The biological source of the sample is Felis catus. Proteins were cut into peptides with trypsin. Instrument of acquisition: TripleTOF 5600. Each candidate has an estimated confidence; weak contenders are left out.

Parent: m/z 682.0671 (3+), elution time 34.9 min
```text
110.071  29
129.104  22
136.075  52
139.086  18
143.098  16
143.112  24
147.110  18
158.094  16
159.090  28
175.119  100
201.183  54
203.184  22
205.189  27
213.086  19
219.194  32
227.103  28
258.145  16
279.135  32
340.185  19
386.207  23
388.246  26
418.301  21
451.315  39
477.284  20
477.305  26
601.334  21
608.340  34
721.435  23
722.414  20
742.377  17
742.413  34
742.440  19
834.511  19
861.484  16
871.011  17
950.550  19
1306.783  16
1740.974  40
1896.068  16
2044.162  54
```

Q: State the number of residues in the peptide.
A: Residue count: 15.

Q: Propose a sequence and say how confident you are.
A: (itraq8)-TAMLLALQRPELVER (0.99)

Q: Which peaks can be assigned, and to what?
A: y_1-NH3 158.094 | y_1 175.119 | y_3-NH3 386.207 | b_2 477.305 | b_3 608.340 | b_4 721.435 | y_6 742.413 | b_5 834.511 | b_13++ 871.011

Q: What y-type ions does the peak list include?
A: y1 and y6.

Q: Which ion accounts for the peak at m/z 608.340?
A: m/z 608.340 = b_3; the first 3 residues (TAM), charge 1+.

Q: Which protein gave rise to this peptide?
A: sn-1-specific diacylglycerol lipase ABHD11 (ABHD11, A0ABI8A0M6), residues 214 to 228.

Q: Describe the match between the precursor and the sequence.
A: The mass error is -1.1 ppm, as the calculated m/z is 682.0679.